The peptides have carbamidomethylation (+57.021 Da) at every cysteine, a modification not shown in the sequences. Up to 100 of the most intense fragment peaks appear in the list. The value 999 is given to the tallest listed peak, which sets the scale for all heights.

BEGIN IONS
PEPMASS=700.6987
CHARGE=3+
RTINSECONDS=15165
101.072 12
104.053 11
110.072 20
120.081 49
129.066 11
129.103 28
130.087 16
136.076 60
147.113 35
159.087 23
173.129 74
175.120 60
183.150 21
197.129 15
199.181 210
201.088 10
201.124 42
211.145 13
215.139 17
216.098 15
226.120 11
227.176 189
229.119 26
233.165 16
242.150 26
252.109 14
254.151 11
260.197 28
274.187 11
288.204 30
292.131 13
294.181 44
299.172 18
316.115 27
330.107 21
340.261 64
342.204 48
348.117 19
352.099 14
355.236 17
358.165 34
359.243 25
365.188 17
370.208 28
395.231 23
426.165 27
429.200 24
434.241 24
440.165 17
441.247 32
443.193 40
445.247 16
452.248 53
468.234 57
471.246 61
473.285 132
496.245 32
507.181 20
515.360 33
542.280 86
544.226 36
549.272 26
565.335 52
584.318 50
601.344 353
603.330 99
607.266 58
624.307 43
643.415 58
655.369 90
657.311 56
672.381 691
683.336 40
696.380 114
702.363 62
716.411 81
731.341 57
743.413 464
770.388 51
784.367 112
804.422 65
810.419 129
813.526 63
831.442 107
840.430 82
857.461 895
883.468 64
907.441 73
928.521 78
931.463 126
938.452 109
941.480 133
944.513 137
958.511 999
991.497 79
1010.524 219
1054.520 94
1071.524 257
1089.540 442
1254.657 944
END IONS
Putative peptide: LIILDEADQMTNAAQNALR (0.99)
Bond coverage: 11 of 18
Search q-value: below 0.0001
Observed mass: 2099.074 Da
Order not fixed by the main ion series: L4-M10
Annotated peaks: y1 +R = 175.120, y2 +L = 288.204, y3 +A = 359.243, y4 +N = 473.285, y5 +Q = 601.344, y6 +A = 672.381, y7 +A = 743.413, y8 +N = 857.461, y9 +T = 958.511, b2 +LI = 227.176, b3 +I = 340.261, y5-NH3 = 584.318, y8-NH3 = 840.430, y9-NH3 = 941.480, y9-NH3++ = 471.246, a2 = 199.181, int EA = 201.088, int LD-CO = 201.124, int TN = 216.098, int LD = 229.119, int NAL = 299.172, int DEA = 316.115, int ILD = 342.204, int LDEA = 429.200, imm(Q) = 101.072, imm(M) = 104.053

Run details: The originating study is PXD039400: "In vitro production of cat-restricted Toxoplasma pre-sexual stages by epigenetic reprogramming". The study's record names Homo sapiens and Toxoplasma gondii RH. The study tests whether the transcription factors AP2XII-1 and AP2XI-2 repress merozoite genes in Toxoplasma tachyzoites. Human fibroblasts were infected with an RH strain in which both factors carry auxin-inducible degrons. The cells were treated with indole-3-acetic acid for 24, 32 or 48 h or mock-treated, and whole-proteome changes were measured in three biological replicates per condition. The sample: strain: RH AP2XII-1 mAID / AP2XI-2 mAID; material: infected human foreskin fibroblast cells; genotype: AP2XII-1 and AP2XI-2 conditional double knockdown (auxin-inducible degron); treatment: indole-3-acetic acid (AP2 depletion); time: 48 h; medium: DMEM with 10% fetal bovine serum. Enzymatic digestion was performed using trypsin. The data come from Q Exactive HF.